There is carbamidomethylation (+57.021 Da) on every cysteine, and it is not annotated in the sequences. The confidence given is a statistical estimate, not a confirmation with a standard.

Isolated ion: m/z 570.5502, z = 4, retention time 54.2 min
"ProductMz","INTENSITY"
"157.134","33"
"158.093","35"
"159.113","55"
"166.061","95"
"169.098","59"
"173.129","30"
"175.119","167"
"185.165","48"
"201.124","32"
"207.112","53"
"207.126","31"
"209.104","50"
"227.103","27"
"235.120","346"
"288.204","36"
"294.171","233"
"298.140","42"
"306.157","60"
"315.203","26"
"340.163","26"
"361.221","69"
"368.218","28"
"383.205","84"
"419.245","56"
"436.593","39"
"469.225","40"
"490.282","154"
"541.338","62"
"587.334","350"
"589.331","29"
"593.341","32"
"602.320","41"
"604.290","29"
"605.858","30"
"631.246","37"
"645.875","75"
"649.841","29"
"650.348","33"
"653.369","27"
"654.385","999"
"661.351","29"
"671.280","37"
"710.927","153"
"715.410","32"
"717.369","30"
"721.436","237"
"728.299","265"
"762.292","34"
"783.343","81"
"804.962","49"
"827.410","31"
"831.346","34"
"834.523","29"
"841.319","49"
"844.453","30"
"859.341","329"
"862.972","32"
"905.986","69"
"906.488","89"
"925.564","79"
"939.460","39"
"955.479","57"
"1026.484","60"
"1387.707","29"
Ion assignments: y11^2+ = 654.385; y5 = 587.334; b2 = 235.120; b8 = 859.341; b7 = 728.299; int(PERPLK) = 721.436; y5^2+ = 294.171; y1 = 175.119; y4 = 490.282; y12^2+ = 710.927; y16^2+ isotope = 906.488; int(PER) = 383.205; y8 = 925.564; y11-17^2+ = 645.875; y16^2+ = 905.986; y9^2+ = 541.338; b3 = 306.157; int(PA) = 169.098; y3 = 419.245; int(HA) = 209.104; y14^2+ = 804.962; y11^3+ = 436.593; b6 = 671.280; y2 = 288.204; y1-17 = 158.093; a8 = 831.346; int(PERPL) = 593.341; a2 = 207.126; y10^2+ = 605.858; int(PE) = 227.103
Peptide matches: {"PHAYSDGMLPERPLKPAMLR": "99%"}
Modifications: none
Elemental formula: C101H163N29O27S2
Monoisotopic mass: 2278.1715 Da
Precursor error: +0.1 ppm
Cleavages seen: 15 of 19
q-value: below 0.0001
From protein: DUF983 domain-containing protein (Pden_3981, A1B953)
Precursor neutral mass: 2278.172 Da
Order not fixed by the main ion series: P1-H2, S5-D6, P13-K15

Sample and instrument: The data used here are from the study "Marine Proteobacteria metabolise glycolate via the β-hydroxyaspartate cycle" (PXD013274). The analysed material came from Paracoccus denitrificans PD1222. Sample conditions: strain: PD1222; material: cells; time: mid-exponential phase; extract: SDS lysate, tryptic peptides (SP3). The digestion used trypsin. These spectra were measured on Q Exactive.